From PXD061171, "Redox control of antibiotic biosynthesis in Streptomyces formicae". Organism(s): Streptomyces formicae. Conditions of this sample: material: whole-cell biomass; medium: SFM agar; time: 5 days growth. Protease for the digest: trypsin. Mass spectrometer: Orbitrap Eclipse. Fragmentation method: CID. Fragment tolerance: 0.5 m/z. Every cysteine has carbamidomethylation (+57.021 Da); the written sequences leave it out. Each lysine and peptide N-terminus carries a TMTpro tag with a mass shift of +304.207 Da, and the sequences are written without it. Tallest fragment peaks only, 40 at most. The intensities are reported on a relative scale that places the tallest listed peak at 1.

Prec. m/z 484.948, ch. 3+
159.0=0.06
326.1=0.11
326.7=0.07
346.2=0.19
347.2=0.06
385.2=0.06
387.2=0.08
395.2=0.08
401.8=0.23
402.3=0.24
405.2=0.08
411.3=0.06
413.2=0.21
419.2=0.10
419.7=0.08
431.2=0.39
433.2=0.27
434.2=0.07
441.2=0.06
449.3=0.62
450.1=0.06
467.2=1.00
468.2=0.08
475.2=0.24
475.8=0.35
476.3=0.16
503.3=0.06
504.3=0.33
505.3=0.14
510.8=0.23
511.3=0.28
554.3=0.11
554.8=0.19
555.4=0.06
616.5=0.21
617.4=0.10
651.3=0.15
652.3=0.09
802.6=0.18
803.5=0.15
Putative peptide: VVLWFASGNR
Certainty: 99%
Other possibilities: none found
Modified residues: only the fixed ones
Bonds covered: 6 of 9
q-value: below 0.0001
Source protein: Putative cytochrome P450 hydroxylase (KY5_2597, A0A291Q7Z9)
Location: 333-342
Neutral mass: 1451.822 Da
Stretches of unproven order: V1-V2, G8-R10
Peak assignments:
ion	m/z
y3	346.2
y4	433.2
y5	504.3
y6	651.3
y6++	326.1
y7++	419.2
b2	503.3
b3	616.5
b4	802.6
b4++	401.8
b6++	511.3
b7++	554.8
y8++ or b5++	475.8
imm W	159.0
y4 isotope	434.2
y5 isotope	505.3
b3 isotope	617.4